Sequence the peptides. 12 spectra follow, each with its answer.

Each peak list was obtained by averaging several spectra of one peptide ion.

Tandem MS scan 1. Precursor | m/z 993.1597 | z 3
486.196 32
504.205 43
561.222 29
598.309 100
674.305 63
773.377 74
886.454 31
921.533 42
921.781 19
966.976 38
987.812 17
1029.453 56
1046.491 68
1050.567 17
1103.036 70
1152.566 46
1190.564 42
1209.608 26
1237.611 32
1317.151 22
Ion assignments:
y6: 598.309
y9: 921.533
y10: 1050.567
y21^2+: 1103.036
y22^2+: 1152.566
y24^2+: 1237.611
y27^3+: 921.781
b5: 504.205
b6: 561.222
b7: 674.305
b8: 773.377
b9: 886.454
b10: 1046.491
b23^2+: 1190.564
b5-H2O: 486.196
Peptide: DVMSAGLVLC[Carbamidomethyl]ASTEDHAAVEPLIPPEGAK, probability 0.90
Chemical formula: C128H209N33O44S2
Explained intensity: 82%

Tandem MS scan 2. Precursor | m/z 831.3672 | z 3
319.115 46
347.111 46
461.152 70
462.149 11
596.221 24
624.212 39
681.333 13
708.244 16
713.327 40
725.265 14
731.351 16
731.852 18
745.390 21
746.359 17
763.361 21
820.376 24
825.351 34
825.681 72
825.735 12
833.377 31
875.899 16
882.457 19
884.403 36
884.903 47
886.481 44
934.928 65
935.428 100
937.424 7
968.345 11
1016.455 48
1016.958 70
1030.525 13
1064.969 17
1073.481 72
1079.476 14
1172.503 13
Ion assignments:
y6: 745.390
y7: 882.457
y12^2+: 713.327
y14^2+: 820.376
y15^2+: 884.403
y16^2+: 934.928
y17^2+: 1016.455
y18^2+: 1073.481
b2: 347.111
b3: 461.152
b4: 624.212
b5: 725.265
b7: 968.345
y15-NH3^2+: 875.899
y18-NH3^2+: 1064.969
b5-NH3: 708.244
a2: 319.115
a4: 596.221
parent-H2O^3+: 825.351
parent-NH3^3+: 825.681
b3 M+1: 462.149
y15^2+ M+1: 884.903
y16^2+ M+1: 935.428
y17^2+ M+1: 1016.958
Peptide: C[Carbamidomethyl]WNYTQDVGSFHDHPTLC[Carbamidomethyl]VR, probability 0.90
Chemical formula: C108H154N32O33S2
Explained intensity: 81%

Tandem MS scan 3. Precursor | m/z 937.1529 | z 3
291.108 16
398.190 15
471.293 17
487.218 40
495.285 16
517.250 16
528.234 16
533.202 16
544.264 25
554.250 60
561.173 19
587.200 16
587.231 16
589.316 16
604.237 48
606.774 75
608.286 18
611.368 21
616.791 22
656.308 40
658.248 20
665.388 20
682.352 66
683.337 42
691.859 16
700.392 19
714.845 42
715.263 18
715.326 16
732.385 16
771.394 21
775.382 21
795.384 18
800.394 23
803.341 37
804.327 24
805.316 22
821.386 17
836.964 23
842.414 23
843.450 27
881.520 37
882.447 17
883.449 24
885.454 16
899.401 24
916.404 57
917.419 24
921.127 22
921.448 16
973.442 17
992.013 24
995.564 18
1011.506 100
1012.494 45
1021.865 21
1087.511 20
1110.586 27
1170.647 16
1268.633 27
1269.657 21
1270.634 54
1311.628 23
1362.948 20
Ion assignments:
y5: 554.250
y6: 682.352
y8: 882.447
y9: 1011.506
y10: 1110.586
y12: 1268.633
b6: 604.237
b8: 803.341
b9: 916.404
b10: 973.442
y14-NH3^2+: 732.385
y20-NH3^2+: 995.564
b6-NH3: 587.200
b7-NH3: 658.248
b9-NH3: 899.401
b14-H2O: 1311.628
b9 M+1: 917.419
y9 M+1: 1012.494
y12 M+1: 1269.657
Peptide: AMADSQAQLGIGSVVLGTVESLKPYGAF, probability 0.90
Chemical formula: C125H201N31O40S
Explained intensity: 38%

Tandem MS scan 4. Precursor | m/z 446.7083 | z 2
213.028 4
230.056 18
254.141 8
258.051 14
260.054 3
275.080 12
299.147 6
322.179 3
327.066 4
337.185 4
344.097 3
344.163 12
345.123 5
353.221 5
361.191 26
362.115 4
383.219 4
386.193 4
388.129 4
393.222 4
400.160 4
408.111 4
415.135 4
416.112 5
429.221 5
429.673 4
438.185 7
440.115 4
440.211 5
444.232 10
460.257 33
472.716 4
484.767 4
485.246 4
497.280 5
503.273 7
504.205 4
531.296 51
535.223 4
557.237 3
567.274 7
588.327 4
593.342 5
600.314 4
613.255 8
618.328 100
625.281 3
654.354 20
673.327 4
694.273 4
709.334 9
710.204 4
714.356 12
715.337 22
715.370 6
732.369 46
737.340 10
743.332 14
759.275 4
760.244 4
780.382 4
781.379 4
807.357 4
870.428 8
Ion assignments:
y2: 361.191
y3: 460.257
y4: 531.296
y5: 618.328
y6: 732.369
b2: 275.080
b3: 362.115
y2-NH3: 344.163
y5-H2O: 600.314
y6-H2O: 714.356
y6-NH3: 715.337
b2-NH3: 258.051
b3-H2O: 344.097
b4-H2O: 415.135
b4-NH3: 416.112
parent-NH3^2+: 438.185
y6-H2O M+1: 715.370
Peptide: C[Carbamidomethyl]NSAVWR, probability 0.99
Chemical formula: C37H57N13O11S
Explained intensity: 58%

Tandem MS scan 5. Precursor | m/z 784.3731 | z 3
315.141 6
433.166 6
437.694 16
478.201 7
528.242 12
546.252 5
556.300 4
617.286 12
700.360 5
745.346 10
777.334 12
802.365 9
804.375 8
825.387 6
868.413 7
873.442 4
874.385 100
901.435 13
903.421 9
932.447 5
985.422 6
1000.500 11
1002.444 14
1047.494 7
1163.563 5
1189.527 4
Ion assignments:
y7: 777.334
y8: 874.385
y8^2+: 437.694
y9: 1002.444
y16^2+: 903.421
b4: 433.166
b5: 546.252
b6: 617.286
b7: 745.346
b8: 802.365
b9: 901.435
b10: 1000.500
b11: 1163.563
y9-NH3: 985.422
b5-H2O: 528.242
a9: 873.442
internal WQ: 315.141
internal YWQ: 478.201
Peptide: DVMSLAQGVVYWQPPESAMDK, probability 0.99
Chemical formula: C104H159N25O33S2
Explained intensity: 85%

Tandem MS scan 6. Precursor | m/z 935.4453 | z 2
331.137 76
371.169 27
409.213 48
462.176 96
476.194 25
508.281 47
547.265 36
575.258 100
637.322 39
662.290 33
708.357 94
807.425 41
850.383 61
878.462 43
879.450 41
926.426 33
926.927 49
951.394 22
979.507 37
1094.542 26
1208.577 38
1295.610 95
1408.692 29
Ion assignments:
y3: 409.213
y4: 508.281
y5: 637.322
y6: 708.357
y7: 807.425
y8: 878.462
y9: 979.507
y10: 1094.542
y11: 1208.577
y12: 1295.610
y13: 1408.692
y15^2+: 850.383
b3: 331.137
b4: 462.176
b5: 575.258
b6: 662.290
a5: 547.265
parent-H2O^2+: 926.426
parent-NH3^2+: 926.927
Peptide: AVC[Carbamidomethyl]MISNN[Deamidated]TAVAEVFSR, probability 0.95
Chemical formula: C78H128N22O27S2
Explained intensity: 90%

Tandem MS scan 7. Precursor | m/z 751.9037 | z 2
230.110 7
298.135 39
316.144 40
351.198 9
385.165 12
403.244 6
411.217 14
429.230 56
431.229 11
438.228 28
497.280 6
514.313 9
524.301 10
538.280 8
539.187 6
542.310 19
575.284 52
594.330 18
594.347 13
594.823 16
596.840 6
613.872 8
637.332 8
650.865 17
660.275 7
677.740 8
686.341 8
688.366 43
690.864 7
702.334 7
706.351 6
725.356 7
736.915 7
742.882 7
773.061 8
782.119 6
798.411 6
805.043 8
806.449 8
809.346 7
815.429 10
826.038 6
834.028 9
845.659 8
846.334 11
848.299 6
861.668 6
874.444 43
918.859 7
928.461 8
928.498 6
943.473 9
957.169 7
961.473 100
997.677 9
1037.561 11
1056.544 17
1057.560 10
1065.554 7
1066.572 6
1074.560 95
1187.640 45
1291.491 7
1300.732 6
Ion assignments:
y3: 351.198
y4: 438.228
y5: 575.284
y6: 688.366
y7: 874.444
y8: 961.473
y9: 1074.560
y10: 1187.640
y10^2+: 594.330
y11: 1300.732
y11^2+: 650.865
b3: 316.144
b4: 429.230
b5: 542.310
b7: 815.429
b8: 928.498
b9: 1065.554
y8-H2O: 943.473
y9-H2O: 1056.544
b3-H2O: 298.135
b4-H2O: 411.217
b5-H2O: 524.301
a5: 514.313
a9: 1037.561
parent-H2O^2+: 742.882
y10^2+ M+1: 594.823
y9-H2O M+1: 1057.560
b9 M+1: 1066.572
Peptide: DSIILSWLHSFGK, probability 0.99
Chemical formula: C71H107N17O19
Explained intensity: 73%

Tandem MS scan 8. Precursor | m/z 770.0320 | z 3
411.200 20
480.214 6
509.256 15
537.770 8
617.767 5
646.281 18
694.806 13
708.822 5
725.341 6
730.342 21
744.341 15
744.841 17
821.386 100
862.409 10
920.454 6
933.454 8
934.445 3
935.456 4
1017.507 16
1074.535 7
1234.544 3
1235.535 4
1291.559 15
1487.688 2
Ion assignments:
y6: 821.386
y6^2+: 411.200
y7: 920.454
y8: 1017.507
y8^2+: 509.256
y9: 1074.535
y9^2+: 537.770
b5: 480.214
b8: 862.409
b9: 933.454
b12: 1234.544
b12^2+: 617.767
b13: 1291.559
b13^2+: 646.281
b14^2+: 694.806
b15: 1487.688
b15^2+: 744.341
b15^2+ M+1: 744.841
b9 M+1: 934.445
b12 M+1: 1235.535
Peptide: AAAEHPWVAGDEGPVPEFIC[Carbamidomethyl]R, probability 0.90
Chemical formula: C103H150N28O31S
Explained intensity: 89%

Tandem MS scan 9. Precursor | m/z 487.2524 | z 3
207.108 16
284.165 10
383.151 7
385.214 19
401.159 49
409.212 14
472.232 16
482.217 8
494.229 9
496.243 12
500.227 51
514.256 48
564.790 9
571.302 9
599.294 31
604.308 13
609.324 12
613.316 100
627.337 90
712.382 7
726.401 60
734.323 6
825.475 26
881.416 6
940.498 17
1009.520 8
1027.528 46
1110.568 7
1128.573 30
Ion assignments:
y2: 284.165
y3: 385.214
y4: 514.256
y5: 627.337
y6: 726.401
y7: 825.475
y8: 940.498
y9: 1027.528
y10: 1128.573
y10^2+: 564.790
y11^2+: 613.316
y11^3+: 409.212
b7: 734.323
y4-H2O: 496.243
y5-H2O: 609.324
y9-H2O: 1009.520
y10-H2O: 1110.568
y11-H2O^2+: 604.308
a2: 207.108
internal PTSD: 401.159
internal PTSDV: 500.227
internal PTSDVV: 599.294
Peptide: AYPTSDVVIETHK, probability 0.99
Chemical formula: C65H102N16O22
Explained intensity: 92%

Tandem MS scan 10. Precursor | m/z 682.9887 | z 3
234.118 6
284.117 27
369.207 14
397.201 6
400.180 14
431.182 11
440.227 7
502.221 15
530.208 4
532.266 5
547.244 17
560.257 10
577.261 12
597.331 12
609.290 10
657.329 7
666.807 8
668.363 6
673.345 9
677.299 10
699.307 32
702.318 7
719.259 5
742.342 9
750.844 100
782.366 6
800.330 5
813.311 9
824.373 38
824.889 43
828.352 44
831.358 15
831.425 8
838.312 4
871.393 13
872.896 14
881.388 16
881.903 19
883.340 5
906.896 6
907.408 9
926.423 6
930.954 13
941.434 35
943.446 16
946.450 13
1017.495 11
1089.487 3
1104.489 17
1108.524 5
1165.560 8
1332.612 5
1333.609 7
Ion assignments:
y3: 440.227
y6: 699.307
y7: 828.352
y8: 941.434
y9: 1104.489
y10^2+: 609.290
y11: 1332.612
y11^2+: 666.807
y12^2+: 702.318
y13^2+: 750.844
y14^2+: 824.373
y15^2+: 881.388
b4: 400.180
b5: 547.244
b9: 943.446
y13-NH3^2+: 742.342
y15-NH3^2+: 872.896
b5-NH3: 530.208
b8-NH3: 813.311
b9-NH3: 926.423
b10-NH3: 1089.487
parent-NH3^3+: 677.299
internal PAD: 284.117
internal PADI: 397.201
internal FPAD: 431.182
internal PADIY: 560.257
internal PADIYL: 673.345
y14^2+ M+1: 824.889
y15^2+ M+1: 881.903
y11 M+1: 1333.609
Peptide: DGLNFPADIYLEGSDQHR, probability 0.99
Chemical formula: C89H131N25O31
Explained intensity: 73%

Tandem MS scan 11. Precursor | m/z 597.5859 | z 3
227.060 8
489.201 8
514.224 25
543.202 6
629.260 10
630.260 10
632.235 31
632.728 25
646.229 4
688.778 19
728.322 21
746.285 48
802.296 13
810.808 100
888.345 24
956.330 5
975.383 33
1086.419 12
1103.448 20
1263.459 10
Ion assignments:
y4: 514.224
y5: 629.260
y6: 728.322
y7: 888.345
y8: 975.383
y9: 1103.448
y10: 1263.459
y10^2+: 632.235
y11^2+: 688.778
y12^2+: 746.285
y13^2+: 810.808
y9-NH3: 1086.419
y13-NH3^2+: 802.296
internal LC[Carbamidomethyl]QS: 489.201
y10^2+ M+1: 632.728
Peptide: AVEDLC[Carbamidomethyl]QSC[Carbamidomethyl]VDSHDR, probability 0.99
Chemical formula: C69H111N23O29S2
Explained intensity: 92%

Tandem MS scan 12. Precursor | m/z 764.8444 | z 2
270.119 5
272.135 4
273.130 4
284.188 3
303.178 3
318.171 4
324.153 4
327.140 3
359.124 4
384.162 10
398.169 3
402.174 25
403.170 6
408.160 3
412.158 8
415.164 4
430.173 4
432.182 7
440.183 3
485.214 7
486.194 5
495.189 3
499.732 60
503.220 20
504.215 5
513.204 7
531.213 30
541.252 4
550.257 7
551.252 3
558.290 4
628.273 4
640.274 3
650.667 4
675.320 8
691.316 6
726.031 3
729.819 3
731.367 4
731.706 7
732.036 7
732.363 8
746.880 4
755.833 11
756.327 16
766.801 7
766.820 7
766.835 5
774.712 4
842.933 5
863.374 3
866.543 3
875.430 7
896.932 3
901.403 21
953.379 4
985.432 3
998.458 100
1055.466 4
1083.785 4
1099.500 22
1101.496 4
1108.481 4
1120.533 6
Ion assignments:
y2: 303.178
y5: 675.320
y7: 901.403
y8: 998.458
y8^2+: 499.732
y9: 1099.500
y9^2+: 550.257
b4: 430.173
b5: 531.213
b6: 628.273
y9-H2O^2+: 541.252
b4-H2O: 412.158
b5-H2O: 513.204
a4: 402.174
a5: 503.220
parent-H2O^2+: 755.833
parent-NH3^2+: 756.327
internal PPE: 324.153
a5 M+1: 504.215
Peptide: ADGWTPPEGWEQR, probability 0.90
Chemical formula: C68H93N19O22
Explained intensity: 63%

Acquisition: Material from Zea mays was analysed. The method of fragmentation was CID.